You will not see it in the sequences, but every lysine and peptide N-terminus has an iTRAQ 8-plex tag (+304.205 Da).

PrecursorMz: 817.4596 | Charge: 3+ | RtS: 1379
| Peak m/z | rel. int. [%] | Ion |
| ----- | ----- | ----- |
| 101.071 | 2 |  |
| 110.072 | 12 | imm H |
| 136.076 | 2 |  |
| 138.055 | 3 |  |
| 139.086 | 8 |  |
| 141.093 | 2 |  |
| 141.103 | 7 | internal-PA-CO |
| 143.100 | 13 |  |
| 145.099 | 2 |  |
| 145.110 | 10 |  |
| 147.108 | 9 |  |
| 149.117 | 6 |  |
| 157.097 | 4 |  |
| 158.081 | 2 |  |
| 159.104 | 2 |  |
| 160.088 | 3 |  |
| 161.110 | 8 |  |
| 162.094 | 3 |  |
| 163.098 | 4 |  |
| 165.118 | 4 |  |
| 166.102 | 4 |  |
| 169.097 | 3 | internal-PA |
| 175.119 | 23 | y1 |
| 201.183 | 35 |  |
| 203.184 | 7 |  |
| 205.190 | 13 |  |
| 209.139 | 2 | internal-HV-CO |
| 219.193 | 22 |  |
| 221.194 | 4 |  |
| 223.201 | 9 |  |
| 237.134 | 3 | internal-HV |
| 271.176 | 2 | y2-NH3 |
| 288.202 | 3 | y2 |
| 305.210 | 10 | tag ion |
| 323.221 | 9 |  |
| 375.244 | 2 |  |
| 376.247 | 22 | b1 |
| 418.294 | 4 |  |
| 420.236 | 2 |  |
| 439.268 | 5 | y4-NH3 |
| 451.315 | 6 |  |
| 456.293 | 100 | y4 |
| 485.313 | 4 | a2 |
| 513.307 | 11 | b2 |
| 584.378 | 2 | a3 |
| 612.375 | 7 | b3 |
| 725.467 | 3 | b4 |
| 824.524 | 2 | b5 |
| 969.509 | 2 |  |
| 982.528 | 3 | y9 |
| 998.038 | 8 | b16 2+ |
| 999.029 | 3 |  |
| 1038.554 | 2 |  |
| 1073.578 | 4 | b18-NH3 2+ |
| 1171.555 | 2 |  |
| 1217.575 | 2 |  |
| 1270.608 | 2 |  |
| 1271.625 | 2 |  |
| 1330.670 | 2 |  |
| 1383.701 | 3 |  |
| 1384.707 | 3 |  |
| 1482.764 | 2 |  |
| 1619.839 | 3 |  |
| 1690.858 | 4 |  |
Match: AHVIVMAATNRPNSIDPALR
Certainty: fairly high, 90%
PTMs: only the fixed ones
Precursor error: +1.6 ppm
Matched intensity: 50%
Bond coverage: 9 of 19
From protein: Transitional endoplasmic reticulum ATPase (A0A3Q1EVW8)
Protein positions: 339-358
Species: Acanthochromis polyacanthus
Neutral mass: 2449.357 Da
Residues whose order the peaks leave open: M6-R11, P12-D16, P17-A18

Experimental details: Source organism: Acanthochromis polyacanthus. Digestion of the proteins employed trypsin. The experiment used Q Exactive HF as its mass spectrometer.